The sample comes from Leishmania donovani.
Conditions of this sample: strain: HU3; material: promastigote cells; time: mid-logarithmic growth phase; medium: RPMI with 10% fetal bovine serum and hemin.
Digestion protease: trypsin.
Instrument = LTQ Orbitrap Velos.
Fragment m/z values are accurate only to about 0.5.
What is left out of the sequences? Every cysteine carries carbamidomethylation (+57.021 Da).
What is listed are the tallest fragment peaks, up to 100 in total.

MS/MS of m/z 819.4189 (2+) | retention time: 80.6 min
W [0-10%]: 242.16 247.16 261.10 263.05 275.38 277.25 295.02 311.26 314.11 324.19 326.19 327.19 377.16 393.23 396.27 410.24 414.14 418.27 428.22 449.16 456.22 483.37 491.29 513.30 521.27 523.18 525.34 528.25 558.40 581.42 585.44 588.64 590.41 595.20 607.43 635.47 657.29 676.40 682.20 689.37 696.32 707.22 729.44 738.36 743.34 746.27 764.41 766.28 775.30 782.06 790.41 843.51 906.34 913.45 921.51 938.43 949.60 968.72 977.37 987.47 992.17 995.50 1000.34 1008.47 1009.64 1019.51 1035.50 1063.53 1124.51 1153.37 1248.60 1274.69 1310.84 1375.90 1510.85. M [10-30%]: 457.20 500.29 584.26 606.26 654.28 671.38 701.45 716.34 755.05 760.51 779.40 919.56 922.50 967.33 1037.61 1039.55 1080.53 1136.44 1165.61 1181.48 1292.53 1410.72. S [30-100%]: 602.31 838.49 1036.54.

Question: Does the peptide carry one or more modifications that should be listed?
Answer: No, nothing to report.

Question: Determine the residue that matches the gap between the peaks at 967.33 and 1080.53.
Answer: The residue matching the gap of 113.20 is leucine or isoleucine (L/I), residue mass 113.08.

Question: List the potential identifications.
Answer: NITQTIEHVPDNEK 0.99

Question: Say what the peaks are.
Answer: 311.26 b3-H2O+ | 457.20 b4+ | 584.26 y5-H2O+ | 585.44 y5-H2O+ iso1 | 602.31 y5+ | 654.28 b6-NH3+ | 671.38 b6+ | 701.45 y6+ | 838.49 y7+ | 919.56 b8-H2O+ | 967.33 y8+ | 1019.51 b9-NH3+ | 1036.54 b9+ | 1037.61 b9+ iso1 | 1063.53 y9-NH3+ | 1080.53 y9+ | 1181.48 y10+ | 1248.60 b11+ | 1292.53 y11-NH3+ | 1410.72 y12+